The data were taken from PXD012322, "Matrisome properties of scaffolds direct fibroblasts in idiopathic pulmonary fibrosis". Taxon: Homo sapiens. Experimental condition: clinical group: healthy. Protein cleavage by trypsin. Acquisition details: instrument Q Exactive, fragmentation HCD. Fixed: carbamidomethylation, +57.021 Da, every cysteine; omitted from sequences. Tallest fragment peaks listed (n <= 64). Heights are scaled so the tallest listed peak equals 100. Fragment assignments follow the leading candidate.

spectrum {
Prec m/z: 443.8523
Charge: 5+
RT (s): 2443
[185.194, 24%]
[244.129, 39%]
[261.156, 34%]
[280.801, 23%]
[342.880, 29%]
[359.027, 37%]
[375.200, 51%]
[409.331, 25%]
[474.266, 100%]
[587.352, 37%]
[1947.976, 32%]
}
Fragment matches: b2 (244.129), y2 (261.156), y3 (375.200), y4 (474.266), y5 (587.352)
Sequence: KDDFKGLQHLYALVLVNNK (prob. 90%)
Molecular formula: C102H163N27O28 | Calculated monoisotopic mass: 2214.2161 Da | Precursor error: +4.1 ppm | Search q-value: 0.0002 | Source protein: Biglycan (BGN, P21810) | Residues: 107-125 | Measured neutral mass: 2214.225 Da